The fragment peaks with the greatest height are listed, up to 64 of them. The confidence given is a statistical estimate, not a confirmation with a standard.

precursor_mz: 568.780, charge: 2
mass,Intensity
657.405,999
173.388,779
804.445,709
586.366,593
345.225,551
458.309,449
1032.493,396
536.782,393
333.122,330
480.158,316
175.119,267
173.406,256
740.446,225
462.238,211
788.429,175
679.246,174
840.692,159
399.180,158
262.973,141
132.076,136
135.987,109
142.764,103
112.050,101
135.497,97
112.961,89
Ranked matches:
* NW(diox)M(ox)AQIAVR, probability 90%
Formula: C48H77N15O15S
Calculated mass: 1135.5444 Da
Explained intensity: 63%
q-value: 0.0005
From protein: Periplasmic binding protein domain-containing protein (FEAC_28220, A0A0D8FQN3)
Organism: Ferrimicrobium acidiphilum
Measured neutral mass: 1135.545 Da
What each peak is: 175.119 -> y1 +R, 345.225 -> y3 +AV, 458.309 -> y4 +I, 586.366 -> y5 +Q, 657.405 -> y6 +A, 804.445 -> y7 +M(ox), 333.122 -> b2 +NW(diox), 480.158 -> b3 +M(ox), 679.246 -> b5 +AQ, 740.446 -> y7-CH4SO, 536.782 -> prec-CH4SO 2+

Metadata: The sample was taken from Ferrimicrobium acidiphilum DSM 19497. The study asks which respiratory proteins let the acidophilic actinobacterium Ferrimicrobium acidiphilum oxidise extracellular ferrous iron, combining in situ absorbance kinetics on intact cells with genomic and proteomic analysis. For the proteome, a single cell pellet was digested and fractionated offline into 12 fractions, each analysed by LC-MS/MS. Experimental condition: run type: fraction series; strain: DSM 19497; material: cells; fraction: basic reverse phase fraction 12. Peptides were produced with trypsin as the protease. Measured on Orbitrap Fusion (HCD).